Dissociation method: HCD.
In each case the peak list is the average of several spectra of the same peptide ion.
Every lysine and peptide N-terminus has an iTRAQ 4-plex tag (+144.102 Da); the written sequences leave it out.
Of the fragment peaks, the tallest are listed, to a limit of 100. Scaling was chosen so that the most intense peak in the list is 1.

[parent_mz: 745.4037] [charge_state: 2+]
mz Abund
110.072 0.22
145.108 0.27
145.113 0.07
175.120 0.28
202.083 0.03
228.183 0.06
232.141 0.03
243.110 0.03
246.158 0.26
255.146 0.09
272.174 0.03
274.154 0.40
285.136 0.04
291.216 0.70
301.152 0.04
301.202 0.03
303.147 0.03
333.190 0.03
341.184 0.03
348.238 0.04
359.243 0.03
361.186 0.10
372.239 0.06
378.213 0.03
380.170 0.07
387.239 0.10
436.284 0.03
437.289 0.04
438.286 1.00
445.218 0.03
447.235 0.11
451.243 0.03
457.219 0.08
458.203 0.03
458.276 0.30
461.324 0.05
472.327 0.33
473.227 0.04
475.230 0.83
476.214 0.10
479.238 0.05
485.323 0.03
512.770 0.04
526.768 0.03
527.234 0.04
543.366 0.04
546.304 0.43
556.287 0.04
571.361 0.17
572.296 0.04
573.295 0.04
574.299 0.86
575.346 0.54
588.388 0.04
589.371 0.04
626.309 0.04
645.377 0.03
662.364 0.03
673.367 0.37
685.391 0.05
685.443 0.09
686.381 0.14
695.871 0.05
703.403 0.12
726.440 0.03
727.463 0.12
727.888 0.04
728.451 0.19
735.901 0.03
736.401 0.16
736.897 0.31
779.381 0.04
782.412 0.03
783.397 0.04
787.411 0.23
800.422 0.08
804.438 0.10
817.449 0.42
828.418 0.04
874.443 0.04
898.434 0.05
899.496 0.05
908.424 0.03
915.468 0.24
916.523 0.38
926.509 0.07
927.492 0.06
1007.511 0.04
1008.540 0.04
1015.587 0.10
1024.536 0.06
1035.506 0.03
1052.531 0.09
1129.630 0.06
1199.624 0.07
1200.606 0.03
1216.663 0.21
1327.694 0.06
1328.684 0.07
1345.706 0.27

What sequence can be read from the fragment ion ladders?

The precursor at m/z 745.4037 with charge 2+ has a neutral mass of 1488.793 Da.

y series, read from the C-terminus, beginning at water plus a proton (19.018):
y1 291.216: +272.198 = K(+144.10)
y2 438.286: +147.070 = F
y3 575.346: +137.060 = H
y4 703.403: +128.057 = Q
y5 817.449: +114.046 = N
y6 916.523: +99.074 = V
y7 1015.587: +99.064 = V
y8 1129.630: +114.043 = N
y9 1216.663: +87.033 = S
How far from the last y ion to MH+? 273.14 = E with the terminal +144.10

Beginning at a proton (1.007), read the b ions from the N-terminus:
b1 274.154: +273.147 = E with the terminal +144.10
b2 361.186: +87.032 = S
b3 475.230: +114.044 = N
b4 574.299: +99.069 = V
b5 673.367: +99.068 = V
b6 787.411: +114.044 = N
b7 915.468: +128.057 = Q
b8 1052.531: +137.063 = H
Difference between MH+ less water and the last b ion: 419.26 = perhaps F + K(+144.10) (order unknown)

The spectrum matches ESNVVNQHFK, whose calculated mass is 1488.793 Da.

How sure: almost certain, 99%
Fragment ions: immonium H = 110.072; cleaved tag = 145.108; int(SN) = 202.083; int(NQ) = 243.110; a1 = 246.158; b1 = 274.154; int(HF) = 285.136; y1 = 291.216; int(SNV) = 301.152; a2 = 333.190; b2 = 361.186; int(NQH) = 380.170; y2 = 438.286; a3 = 447.235; b3-H2O = 457.219; b3-NH3 = 458.203; b3 = 475.230; int(VNQH) = 479.238; b8^2 = 526.768; int(NQHF) = 527.234; a4 = 546.304; b4-H2O = 556.287; b4 = 574.299; y3 = 575.346; a5 = 645.377; b5 = 673.367; y4-H2O = 685.391; y4-NH3 = 686.381; y4 = 703.403; prec-H2O^2 = 736.401; prec-NH3^2 = 736.897; b6 = 787.411; y5-NH3 = 800.422; y5 = 817.449; y6-NH3 = 899.496; b7 = 915.468; y6 = 916.523; y7 = 1015.587; a8 = 1024.536; b8-NH3 = 1035.506; b8 = 1052.531; y8 = 1129.630; y9 = 1216.663